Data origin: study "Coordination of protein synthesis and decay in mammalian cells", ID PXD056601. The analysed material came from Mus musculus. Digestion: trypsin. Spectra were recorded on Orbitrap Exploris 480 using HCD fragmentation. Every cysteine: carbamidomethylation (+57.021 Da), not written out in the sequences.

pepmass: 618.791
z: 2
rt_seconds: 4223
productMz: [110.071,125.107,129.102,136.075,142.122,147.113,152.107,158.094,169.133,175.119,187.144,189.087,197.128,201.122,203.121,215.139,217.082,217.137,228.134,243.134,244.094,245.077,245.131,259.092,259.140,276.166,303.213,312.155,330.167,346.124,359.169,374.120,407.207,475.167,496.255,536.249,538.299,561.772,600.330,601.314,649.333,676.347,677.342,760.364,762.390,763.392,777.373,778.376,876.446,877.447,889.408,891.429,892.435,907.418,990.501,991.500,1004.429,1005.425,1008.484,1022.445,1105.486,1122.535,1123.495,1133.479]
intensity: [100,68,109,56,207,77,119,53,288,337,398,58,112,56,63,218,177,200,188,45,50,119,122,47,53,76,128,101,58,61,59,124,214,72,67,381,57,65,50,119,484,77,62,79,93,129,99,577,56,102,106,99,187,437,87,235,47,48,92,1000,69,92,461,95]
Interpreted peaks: y1 175.119; y2 276.166; y3 407.207; y4 536.249; y5 649.333; y6 778.376; y7 907.418; y8 1022.445; y9 1123.495; b2 215.139; b3 330.167; y1-NH3 158.094; y2-NH3 259.140; y6-H2O 760.364; y7-H2O 889.408; y8-H2O 1004.429; y8-NH3 1005.425; y9-H2O 1105.486; b2-H2O 197.128; b3-H2O 312.155; a2 187.144; internal TD-CO 189.087; internal TD 217.082; internal EI 243.134; internal DE 245.077; internal EE 259.092; internal TDE 346.124; internal DEE 374.120; internal TDEE 475.167
Sequence: LTDEEIEMTR
Chance of being right: 0.99
Calculated monoisotopic mass: 1235.5704 Da
Share of listed intensity explained: 62%
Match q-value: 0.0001
Protein match: Mitochondrial-processing peptidase subunit alpha (Pmpca, Q9DC61)
Neutral mass: 1235.567 Da
Another precursor seems to contribute: LMVESHYSLR, charge 2, m/z 617.82; its peaks: b2 245.131; y4 538.299; y6 762.390; y7 891.429; y8 990.501